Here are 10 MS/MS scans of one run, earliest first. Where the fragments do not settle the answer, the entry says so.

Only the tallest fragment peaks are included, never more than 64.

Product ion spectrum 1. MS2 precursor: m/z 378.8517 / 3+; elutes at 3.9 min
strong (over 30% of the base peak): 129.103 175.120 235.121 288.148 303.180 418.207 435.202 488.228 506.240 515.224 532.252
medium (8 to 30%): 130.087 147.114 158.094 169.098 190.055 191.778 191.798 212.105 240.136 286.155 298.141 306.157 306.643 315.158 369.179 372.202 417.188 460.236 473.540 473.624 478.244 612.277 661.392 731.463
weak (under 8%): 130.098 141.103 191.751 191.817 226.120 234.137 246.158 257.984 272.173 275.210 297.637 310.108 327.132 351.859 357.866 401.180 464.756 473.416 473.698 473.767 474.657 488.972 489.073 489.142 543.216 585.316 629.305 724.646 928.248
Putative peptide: HPAEAPNN(deam)GAR (99%)
Mods: deamidation on N8; Precursor mass error: +10.5 ppm; Precursor neutral mass: 1133.533 Da; Residues the ladder does not order: H1-P2
Explained peaks: y1 (175.120) | y2 (246.158) | y3 (303.180) | y4 (418.207) | y5 (532.252) | y6 (629.305) | y6++ (315.158) | b2 (235.121) | b3 (306.157) | b4 (435.202) | b5 (506.240) | y1-NH3 (158.094) | y3-NH3 (286.155) | y4-NH3 (401.180) | y5-NH3 (515.224) | y6-NH3 (612.277) | y6-NH3++ (306.643) | b3-H2O (288.148) | b4-H2O (417.188) | b5-H2O (488.228) | a5 (478.244) | int. PA-CO (141.103) | int. PA (169.098) | int. PN (212.105) | int. PAE (298.141) | int. PNN(deam) (327.132) | int. PAEA (369.179)

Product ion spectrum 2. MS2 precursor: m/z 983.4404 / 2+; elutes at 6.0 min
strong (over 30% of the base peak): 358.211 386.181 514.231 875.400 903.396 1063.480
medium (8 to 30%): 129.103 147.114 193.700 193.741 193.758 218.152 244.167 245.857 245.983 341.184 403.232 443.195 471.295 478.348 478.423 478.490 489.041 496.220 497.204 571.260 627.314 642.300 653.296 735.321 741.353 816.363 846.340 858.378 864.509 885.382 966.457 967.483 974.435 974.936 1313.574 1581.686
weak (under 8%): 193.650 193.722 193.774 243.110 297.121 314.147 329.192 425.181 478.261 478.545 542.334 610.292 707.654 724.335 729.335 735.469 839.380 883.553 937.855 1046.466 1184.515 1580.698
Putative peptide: RNDGQASSSPPSESM(diox)GQAK (90%)
Mods: dioxidation on M15; Precursor mass error: +8.6 ppm; Precursor neutral mass: 1964.866 Da; Residues the ladder does not order: R1-D3, G4-Q5, P10-E13, S14-M15, G16-Q17
Explained peaks: y1 (147.114) | y2 (218.152) | y4 (403.232) | y6 (653.296) | y10 (1063.480) | y16 (1580.698) | b3 (386.181) | b5 (571.260) | b6 (642.300) | b7 (729.335) | b8 (816.363) | b9 (903.396) | b13 (1313.574) | y1-H2O (129.103) | b9-H2O (885.382) | a9 (875.400) | p-H2O++ (974.435) | p-H2O++ isotope (974.936)

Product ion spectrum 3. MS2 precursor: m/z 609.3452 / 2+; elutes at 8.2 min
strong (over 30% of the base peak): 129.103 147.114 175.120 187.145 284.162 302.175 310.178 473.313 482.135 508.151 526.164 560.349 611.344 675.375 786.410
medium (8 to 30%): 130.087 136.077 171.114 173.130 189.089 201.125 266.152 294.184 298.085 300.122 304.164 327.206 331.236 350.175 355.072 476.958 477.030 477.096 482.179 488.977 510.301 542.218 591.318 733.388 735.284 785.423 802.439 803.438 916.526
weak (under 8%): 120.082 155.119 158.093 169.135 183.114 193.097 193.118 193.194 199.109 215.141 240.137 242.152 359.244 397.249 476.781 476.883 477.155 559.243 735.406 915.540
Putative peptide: LSTIQN(deam)SPTKK (99%)
Mods: deamidation on N6; Precursor mass error: +7.8 ppm; Precursor neutral mass: 1216.676 Da; Residues the ladder does not order: L1-S2, P8-K10
Explained peaks: y1 (147.114) | y4 (473.313) | y5 (560.349) | y6 (675.375) | y7 (803.438) | y8 (916.526) | b2 (201.125) | b3 (302.175) | y1-H2O (129.103) | y1-NH3 (130.087) | y7-H2O (785.423) | y7-NH3 (786.410) | b2-H2O (183.114) | b3-H2O (284.162) | b4-H2O (397.249) | a2 (173.130) | int. N(deam)SP (300.122) | int. PTK (327.206)

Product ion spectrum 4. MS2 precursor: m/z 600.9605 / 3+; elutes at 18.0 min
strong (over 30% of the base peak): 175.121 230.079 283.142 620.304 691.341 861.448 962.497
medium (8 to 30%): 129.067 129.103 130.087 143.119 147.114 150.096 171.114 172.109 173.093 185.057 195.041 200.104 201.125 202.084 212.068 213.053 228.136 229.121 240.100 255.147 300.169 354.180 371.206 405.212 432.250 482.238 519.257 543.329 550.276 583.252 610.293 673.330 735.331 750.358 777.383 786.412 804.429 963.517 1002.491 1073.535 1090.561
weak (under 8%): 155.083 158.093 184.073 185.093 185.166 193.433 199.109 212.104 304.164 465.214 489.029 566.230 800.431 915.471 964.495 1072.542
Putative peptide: NN(deam)PGQAQQTGLATNTER (55%); N(deam)NPGQAQQTGLATNTER (45%)
The fragments leave the site open.
Precursor neutral mass: 1799.860 Da
Explained peaks (top candidate): y1 (175.121) | y2 (304.164) | y3 (405.212) | y4 (519.257) | y5 (620.304) | y6 (691.341) | y7 (804.429) | y8 (861.448) | y9 (962.497) | y10 (1090.561) | b2 (230.079) | b6 (583.252) | y1-NH3 (158.093) | y6-H2O (673.330) | y7-H2O (786.412) | y10-H2O (1072.542) | y10-NH3 (1073.535) | b2-H2O (212.068) | b2-NH3 (213.053) | b6-NH3 (566.230) | a2 (202.084) | int. GL-CO (143.119) | int. PG (155.083) | int. GL (171.114) | int. QA-CO (172.109) | int. AT (173.093) | int. QA (200.104) | int. PGQ (283.142) | int. PGQA (354.180) | int. PGQAQ (482.238)

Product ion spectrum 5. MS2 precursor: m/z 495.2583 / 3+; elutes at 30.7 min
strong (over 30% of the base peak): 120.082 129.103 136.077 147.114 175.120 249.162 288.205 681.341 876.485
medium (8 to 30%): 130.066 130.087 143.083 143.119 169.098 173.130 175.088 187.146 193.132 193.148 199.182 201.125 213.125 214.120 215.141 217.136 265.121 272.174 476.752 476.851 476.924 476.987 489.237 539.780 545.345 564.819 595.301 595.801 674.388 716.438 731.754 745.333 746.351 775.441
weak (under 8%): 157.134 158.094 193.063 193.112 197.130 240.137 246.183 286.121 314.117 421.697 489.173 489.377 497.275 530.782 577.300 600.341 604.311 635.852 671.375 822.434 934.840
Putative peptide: LYEW(ox)TTEKELR (90%)
Mods: oxidation on W4; Precursor mass error: +11.9 ppm; Precursor neutral mass: 1482.753 Da; Residues the ladder does not order: L1-Y2, K8-E9
Explained peaks: y1 (175.120) | y2 (288.205) | y4 (545.345) | y5 (674.388) | y6 (775.441) | y7 (876.485) | y8++ (539.780) | y9++ (604.311) | y1-NH3 (158.094) | y8-H2O++ (530.782) | y9-H2O++ (595.301) | a2 (249.162) | imm(Y) (136.077) | y9-H2O++ isotope (595.801)

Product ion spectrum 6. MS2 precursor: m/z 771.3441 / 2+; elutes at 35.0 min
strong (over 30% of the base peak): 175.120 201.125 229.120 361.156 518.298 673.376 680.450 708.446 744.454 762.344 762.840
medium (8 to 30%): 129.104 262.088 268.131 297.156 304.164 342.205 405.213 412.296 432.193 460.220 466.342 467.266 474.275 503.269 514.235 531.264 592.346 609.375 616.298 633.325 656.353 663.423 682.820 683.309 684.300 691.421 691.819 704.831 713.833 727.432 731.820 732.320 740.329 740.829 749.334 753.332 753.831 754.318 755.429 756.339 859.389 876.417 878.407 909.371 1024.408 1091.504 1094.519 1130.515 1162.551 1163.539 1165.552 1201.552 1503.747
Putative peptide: no reliable match
Precursor neutral mass: 1540.674 Da

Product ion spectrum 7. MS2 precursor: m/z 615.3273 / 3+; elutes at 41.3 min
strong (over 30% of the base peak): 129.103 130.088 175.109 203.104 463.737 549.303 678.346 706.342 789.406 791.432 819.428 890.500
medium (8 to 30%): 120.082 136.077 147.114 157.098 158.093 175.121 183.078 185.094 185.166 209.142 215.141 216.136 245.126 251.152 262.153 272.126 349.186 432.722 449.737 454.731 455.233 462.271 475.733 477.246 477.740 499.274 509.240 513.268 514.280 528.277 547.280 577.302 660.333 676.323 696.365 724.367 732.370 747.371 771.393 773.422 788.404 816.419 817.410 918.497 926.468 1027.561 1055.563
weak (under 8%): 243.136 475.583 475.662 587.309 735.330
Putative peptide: TTSKEELHVLES(fo)LSSR (45%); something unlisted (55%)
Precursor neutral mass: 1842.960 Da
Explained peaks: y1 (175.121) | y2 (262.153) | y3 (349.186) | y4 (462.271) | y5 (577.302) | y6 (706.342) | y7 (819.428) | y8 (918.497) | y9 (1055.563) | y9++ (528.277) | b2 (203.104) | b5 (547.280) | b6 (676.323) | b7 (789.406) | b8 (926.468) | b8++ (463.737) | b9++ (513.268) | y1-NH3 (158.093) | y2-NH3 (245.126) | b2-H2O (185.094) | b3-H2O (272.126) | b7-H2O (771.393) | b8-H2O++ (454.731) | a2 (175.109) | int. EELH (509.240)

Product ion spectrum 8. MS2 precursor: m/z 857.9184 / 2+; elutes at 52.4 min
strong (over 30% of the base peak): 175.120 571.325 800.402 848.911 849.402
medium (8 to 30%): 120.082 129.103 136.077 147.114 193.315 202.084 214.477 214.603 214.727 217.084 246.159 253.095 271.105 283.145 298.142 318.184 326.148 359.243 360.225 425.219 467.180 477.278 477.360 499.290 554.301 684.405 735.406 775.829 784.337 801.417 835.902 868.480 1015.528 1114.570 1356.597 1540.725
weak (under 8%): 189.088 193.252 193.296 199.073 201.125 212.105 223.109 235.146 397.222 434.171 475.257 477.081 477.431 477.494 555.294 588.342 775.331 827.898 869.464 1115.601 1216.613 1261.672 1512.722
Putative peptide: DTVETSSDSVIAEIAR and a sodium ion in place of a proton (+21.982 Da), position not fixed by the fragments (40%); something unlisted (60%)
Precursor neutral mass: 1713.822 Da
Explained peaks: y1 (175.120) | y2 (246.159) | y3 (359.243) | y15++ (800.402) | b2 (217.084) | b4 (467.180) | b13 (1356.597) | b15 (1540.725) | b2-H2O (199.073) | b3-H2O (298.142) | a2 (189.088) | a15 (1512.722) | p-H2O++ (848.911) | p-NH3++ (849.402)

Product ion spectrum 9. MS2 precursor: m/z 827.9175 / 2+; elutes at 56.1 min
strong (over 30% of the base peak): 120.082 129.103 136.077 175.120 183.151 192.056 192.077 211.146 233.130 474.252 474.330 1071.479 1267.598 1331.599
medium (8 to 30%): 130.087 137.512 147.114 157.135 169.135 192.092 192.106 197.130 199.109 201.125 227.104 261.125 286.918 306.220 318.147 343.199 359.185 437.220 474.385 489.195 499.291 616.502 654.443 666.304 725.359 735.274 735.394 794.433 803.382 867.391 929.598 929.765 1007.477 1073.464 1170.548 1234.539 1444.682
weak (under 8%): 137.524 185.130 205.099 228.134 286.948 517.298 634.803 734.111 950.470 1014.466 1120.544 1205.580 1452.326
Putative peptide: LPLPYGFSAM(ox)QGW(ox)R (70%); something unlisted (30%)
Precursor neutral mass: 1653.820 Da
Explained peaks: y1 (175.120) | y7 (867.391) | y8 (1014.466) | y9 (1071.479) | y10 (1234.539) | y11 (1331.599) | y11++ (666.304) | y12 (1444.682) | b2 (211.146) | y2-H2O (359.185) | y9-CH4SO (1007.477) | y10-CH4SO (1170.548) | y11-CH4SO (1267.598) | b3-H2O (306.220) | a2 (183.151) | int. PYG (318.147) | imm(F) (120.082) | imm(Y) (136.077)

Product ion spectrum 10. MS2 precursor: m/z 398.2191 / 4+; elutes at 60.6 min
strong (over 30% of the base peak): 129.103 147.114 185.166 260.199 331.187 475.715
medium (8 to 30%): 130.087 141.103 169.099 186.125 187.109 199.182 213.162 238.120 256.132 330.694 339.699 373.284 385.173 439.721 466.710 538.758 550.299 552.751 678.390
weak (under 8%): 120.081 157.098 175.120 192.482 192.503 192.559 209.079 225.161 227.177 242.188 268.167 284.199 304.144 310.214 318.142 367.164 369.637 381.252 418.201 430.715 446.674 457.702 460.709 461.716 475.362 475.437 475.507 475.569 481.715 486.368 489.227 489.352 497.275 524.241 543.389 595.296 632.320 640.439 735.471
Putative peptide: none found
Precursor neutral mass: 1588.847 Da

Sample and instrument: The sample analysed here came from Homo sapiens. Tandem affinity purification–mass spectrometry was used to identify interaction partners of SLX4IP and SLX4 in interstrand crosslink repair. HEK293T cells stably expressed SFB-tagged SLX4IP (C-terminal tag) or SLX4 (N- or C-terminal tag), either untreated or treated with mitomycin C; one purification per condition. The sample: strain: HEK293T; material: cells; genotype: stable expression of C-terminal SFB-tagged SLX4IP; treatment: untreated; extract: tandem affinity purification (streptavidin and S-protein beads). Digestion: trypsin. The peptide ions were fragmented by HCD; the mass spectrometer was Q Exactive.